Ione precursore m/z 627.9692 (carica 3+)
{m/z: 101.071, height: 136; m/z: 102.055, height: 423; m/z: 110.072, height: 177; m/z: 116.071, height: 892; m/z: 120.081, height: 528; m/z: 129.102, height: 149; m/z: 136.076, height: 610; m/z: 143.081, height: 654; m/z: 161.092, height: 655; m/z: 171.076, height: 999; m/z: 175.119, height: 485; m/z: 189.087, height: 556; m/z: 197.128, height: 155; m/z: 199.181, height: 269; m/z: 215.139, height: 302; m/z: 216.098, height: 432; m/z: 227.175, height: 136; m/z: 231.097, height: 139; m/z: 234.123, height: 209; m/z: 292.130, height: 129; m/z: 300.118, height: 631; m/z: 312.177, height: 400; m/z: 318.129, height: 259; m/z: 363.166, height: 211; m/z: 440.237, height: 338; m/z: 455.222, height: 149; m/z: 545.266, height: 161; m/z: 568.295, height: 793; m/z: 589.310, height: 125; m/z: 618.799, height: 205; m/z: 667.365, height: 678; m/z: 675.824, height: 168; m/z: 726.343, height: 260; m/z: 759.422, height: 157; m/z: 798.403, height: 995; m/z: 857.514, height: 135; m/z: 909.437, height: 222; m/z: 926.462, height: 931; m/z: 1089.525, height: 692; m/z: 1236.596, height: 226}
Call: STELTNFYQMVQQHR
Certainty: near certain
Runners-up: none close
Mods: none; Chemical formula: C81H124N24O26S; Calculated mass: 1880.8839 Da; Share of listed intensity explained: 83%; Backbone bonds with an ion: 13 of 14; From protein: Ciliary microtubule inner protein 2C (CIMIP2C, A6NJV1); Protein's organism: Homo sapiens; Observed mass: 1880.886 Da; Residues whose order the peaks leave open: S1-T2
Labelled peaks:
{m/z: 101.071, height: 136, annotation: immonium Q; m/z: 102.055, height: 423, annotation: immonium E; m/z: 110.072, height: 177, annotation: immonium H; m/z: 116.071, height: 892, annotation: n/a; m/z: 120.081, height: 528, annotation: immonium F; m/z: 129.102, height: 149, annotation: n/a; m/z: 136.076, height: 610, annotation: immonium Y; m/z: 143.081, height: 654, annotation: n/a; m/z: 161.092, height: 655, annotation: a2; m/z: 171.076, height: 999, annotation: b2-H2O; m/z: 175.119, height: 485, annotation: y1; m/z: 189.087, height: 556, annotation: b2; m/z: 197.128, height: 155, annotation: int LT-H2O; m/z: 199.181, height: 269, annotation: n/a; m/z: 215.139, height: 302, annotation: int LT; m/z: 216.098, height: 432, annotation: int TN; m/z: 227.175, height: 136, annotation: n/a; m/z: 231.097, height: 139, annotation: int TE; m/z: 234.123, height: 209, annotation: n/a; m/z: 292.130, height: 129, annotation: int YQ; m/z: 300.118, height: 631, annotation: b3-H2O; m/z: 312.177, height: 400, annotation: y2; m/z: 318.129, height: 259, annotation: b3; m/z: 363.166, height: 211, annotation: int TNF; m/z: 440.237, height: 338, annotation: y3; m/z: 455.222, height: 149, annotation: y7-NH3^2+; m/z: 545.266, height: 161, annotation: y8^2+; m/z: 568.295, height: 793, annotation: y4; m/z: 589.310, height: 125, annotation: n/a; m/z: 618.799, height: 205, annotation: y9^2+; m/z: 667.365, height: 678, annotation: y5; m/z: 675.824, height: 168, annotation: y10^2+; m/z: 726.343, height: 260, annotation: y11^2+; m/z: 759.422, height: 157, annotation: n/a; m/z: 798.403, height: 995, annotation: y6; m/z: 857.514, height: 135, annotation: n/a; m/z: 909.437, height: 222, annotation: y7-NH3; m/z: 926.462, height: 931, annotation: y7; m/z: 1089.525, height: 692, annotation: y8; m/z: 1236.596, height: 226, annotation: y9}

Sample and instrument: Source species: Homo sapiens. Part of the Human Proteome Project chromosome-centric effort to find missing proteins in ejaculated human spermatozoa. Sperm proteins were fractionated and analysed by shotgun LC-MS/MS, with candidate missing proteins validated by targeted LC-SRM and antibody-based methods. Experimental condition: material: ejaculated spermatozoa. Cleavage enzyme: trypsin. Fragment ions were generated by HCD.